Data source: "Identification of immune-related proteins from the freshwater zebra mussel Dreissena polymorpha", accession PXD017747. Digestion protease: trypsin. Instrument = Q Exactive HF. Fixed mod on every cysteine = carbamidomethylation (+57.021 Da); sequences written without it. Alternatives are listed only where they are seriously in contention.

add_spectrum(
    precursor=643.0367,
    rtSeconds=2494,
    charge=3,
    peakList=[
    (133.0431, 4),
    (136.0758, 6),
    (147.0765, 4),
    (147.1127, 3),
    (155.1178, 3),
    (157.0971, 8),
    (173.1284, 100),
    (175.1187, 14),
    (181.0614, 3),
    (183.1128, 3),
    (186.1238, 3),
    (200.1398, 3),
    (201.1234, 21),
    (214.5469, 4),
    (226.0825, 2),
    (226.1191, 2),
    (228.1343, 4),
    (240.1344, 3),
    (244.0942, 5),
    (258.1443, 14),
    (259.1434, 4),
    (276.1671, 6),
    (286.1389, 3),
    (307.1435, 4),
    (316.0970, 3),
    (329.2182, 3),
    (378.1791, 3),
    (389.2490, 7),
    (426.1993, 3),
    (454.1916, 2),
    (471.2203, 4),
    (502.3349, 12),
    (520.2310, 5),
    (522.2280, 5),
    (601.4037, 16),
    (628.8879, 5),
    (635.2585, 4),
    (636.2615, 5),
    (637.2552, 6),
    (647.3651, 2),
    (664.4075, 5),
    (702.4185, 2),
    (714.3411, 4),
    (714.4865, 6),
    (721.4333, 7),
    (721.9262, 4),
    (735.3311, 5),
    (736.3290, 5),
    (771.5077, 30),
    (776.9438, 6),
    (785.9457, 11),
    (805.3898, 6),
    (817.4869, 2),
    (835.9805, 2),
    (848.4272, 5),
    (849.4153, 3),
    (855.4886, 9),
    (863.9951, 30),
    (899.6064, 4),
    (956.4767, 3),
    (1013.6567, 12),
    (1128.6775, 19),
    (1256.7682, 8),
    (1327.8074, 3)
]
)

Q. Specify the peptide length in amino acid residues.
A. Residue count: 18.

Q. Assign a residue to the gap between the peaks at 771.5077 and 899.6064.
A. The spacing comes out at 128.0987. That corresponds to lysine (K), residue mass 128.0950.

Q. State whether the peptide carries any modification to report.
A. Modifications to report: none.

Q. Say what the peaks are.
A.
175.12  y1
276.17  y2
389.25  y3
502.33  y4
601.40  y5
714.49  y6
771.51  y7
899.61  y8
1013.66  y9
1128.68  y10
1256.77  y11
628.89  y11^2
1327.81  y12
664.41  y12^2
721.43  y13^2
785.95  y14^2
864.00  y16^2
201.12  b2
258.14  b3
259.14  y2-NH3
186.12  y3-H2O^2
776.94  y14-H2O^2
855.49  y16-NH3^2
183.11  b2-H2O
240.13  b3-H2O
173.13  a2
157.10  VG internal
200.14  AK internal
226.08  EN-H2O internal
244.09  EN internal
286.14  GVE internal

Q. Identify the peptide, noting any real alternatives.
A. TVGVENAKDNKGIVLITR
Confidence: secure
Competing matches: none

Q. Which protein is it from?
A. Large ribosomal subunit protein eL28 (DPMN_154082, A0A9D4J8T0), residues 50 to 67.

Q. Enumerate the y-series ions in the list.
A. y1, y2, y3, y4, y5, y6, y7, y8, y9, y10, y11, y12, y13, y14 and y16.